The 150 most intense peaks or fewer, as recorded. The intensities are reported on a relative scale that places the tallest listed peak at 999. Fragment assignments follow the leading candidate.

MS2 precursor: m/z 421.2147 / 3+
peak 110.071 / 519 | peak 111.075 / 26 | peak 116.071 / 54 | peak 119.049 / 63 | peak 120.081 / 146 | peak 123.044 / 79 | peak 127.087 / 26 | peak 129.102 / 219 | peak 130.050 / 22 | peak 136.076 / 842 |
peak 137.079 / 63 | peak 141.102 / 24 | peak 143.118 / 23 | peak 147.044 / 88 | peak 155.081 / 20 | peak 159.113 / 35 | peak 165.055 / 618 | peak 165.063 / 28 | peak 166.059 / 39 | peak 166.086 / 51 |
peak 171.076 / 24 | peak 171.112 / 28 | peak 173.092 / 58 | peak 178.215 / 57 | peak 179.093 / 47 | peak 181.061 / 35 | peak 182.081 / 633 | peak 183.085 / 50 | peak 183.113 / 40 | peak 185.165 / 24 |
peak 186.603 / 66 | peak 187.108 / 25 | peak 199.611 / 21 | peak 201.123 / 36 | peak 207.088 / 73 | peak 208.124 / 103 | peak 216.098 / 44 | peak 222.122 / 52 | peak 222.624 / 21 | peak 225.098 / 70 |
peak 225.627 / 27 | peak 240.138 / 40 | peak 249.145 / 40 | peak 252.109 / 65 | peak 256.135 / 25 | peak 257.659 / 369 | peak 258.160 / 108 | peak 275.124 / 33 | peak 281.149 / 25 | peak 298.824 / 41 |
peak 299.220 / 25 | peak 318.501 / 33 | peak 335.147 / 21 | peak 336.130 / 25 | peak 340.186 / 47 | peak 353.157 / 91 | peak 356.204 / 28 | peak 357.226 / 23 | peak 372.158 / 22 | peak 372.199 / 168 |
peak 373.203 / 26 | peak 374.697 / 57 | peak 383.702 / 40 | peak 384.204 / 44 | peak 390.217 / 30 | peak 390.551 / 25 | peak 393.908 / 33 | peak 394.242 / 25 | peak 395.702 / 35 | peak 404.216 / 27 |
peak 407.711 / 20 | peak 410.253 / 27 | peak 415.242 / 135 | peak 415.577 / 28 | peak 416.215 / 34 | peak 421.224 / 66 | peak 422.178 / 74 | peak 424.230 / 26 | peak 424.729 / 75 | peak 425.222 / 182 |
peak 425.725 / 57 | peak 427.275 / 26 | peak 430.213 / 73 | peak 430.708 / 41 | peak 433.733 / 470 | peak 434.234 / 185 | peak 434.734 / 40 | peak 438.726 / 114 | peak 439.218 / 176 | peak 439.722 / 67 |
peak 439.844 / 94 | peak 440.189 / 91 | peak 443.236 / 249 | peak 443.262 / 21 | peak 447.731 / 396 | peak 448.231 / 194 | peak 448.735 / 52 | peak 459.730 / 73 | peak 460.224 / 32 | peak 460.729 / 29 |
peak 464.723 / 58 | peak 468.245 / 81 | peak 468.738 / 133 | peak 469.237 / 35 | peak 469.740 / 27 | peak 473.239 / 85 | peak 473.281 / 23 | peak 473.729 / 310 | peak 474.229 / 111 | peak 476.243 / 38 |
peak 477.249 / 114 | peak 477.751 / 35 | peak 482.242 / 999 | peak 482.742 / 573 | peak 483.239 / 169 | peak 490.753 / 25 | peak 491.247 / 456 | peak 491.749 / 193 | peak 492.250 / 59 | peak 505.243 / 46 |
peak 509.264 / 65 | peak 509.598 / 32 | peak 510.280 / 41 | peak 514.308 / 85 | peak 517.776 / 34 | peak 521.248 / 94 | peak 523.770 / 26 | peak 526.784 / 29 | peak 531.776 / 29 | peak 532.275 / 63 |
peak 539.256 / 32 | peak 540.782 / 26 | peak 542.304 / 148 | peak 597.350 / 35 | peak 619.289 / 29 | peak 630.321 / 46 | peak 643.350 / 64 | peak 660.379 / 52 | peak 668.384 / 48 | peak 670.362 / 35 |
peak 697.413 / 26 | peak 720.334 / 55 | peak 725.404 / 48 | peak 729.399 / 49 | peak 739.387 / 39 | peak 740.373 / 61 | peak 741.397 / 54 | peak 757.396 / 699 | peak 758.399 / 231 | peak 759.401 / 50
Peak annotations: 182.081 y(1) +Y; 281.149 y(2) +V; 505.243 y(4) +HS; 619.289 y(5) +N; 720.334 y(6) +T; 523.770 y(9)^2 +RAV; 216.098 b(2) +SQ; 372.199 b(3) +R; 186.603 b(3)^2; 443.236 b(4) +A; 222.122 b(4)^2; 542.304 b(5) +V; 643.350 b(6) +T; 757.396 b(7) +N; 447.731 b(8)^2 +H; 491.247 b(9)^2 +S; 540.782 b(10)^2 +V; 425.222 b(4)-18; 739.387 b(7)-18; 740.373 b(7)-17; 438.726 b(8)-18^2; 439.218 b(8)-17^2; 482.242 b(9)-18^2; 531.776 b(10)-18^2; 415.242 a(4); 514.308 a(5); 729.399 a(7); 143.118 int. AV-28; 159.113 int. SV-28; 171.112 int. AV; 183.113 int. VT-18; 187.108 int. SV; 201.123 int. VT; 207.088 int. HS-18; 225.098 int. HS; 252.109 int. NH; 335.147 int. TNH-18; 353.157 int. TNH; 356.204 int. QRA; 440.189 int. TNHS; 110.071 imm(H); 136.076 imm(Y); 111.075 imm(H) isotope; 137.079 imm(Y) isotope; 183.085 y(1) isotope; 222.624 b(4)^2 isotope; 373.203 b(3) isotope; 439.722 b(8)-17^2 isotope; 448.231 b(8)^2 isotope; 448.735 b(8)^2 2nd isotope; 482.742 b(9)-18^2 isotope; 491.749 b(9)^2 isotope; 492.250 b(9)^2 2nd isotope; 758.399 b(7) isotope; 759.401 b(7) 2nd isotope
Leading candidate: SQRAVTNHSVY (0.99)
PTMs: none | Theoretical neutral mass: 1260.6211 Da | Share of listed intensity explained: 57% | Backbone bonds with an ion: 9 of 10 | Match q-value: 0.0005 | Protein: L-xylulose reductase (DCXR, Q7Z4W1) | Taxon: Homo sapiens | Measured neutral mass: 1260.622 Da | Order taken from the database: S1-Q2

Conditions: This one is from Homo sapiens. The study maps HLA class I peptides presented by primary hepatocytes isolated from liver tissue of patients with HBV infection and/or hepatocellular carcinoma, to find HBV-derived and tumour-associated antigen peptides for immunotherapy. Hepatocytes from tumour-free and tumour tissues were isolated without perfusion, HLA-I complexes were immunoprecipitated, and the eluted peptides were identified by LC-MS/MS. Sample conditions: extract: HLA-I bound peptides (immunoprecipitation). Peptides analyzed as is, no protease digest. The fragmentation method was HCD, and the measurements were made on Orbitrap Fusion Lumos.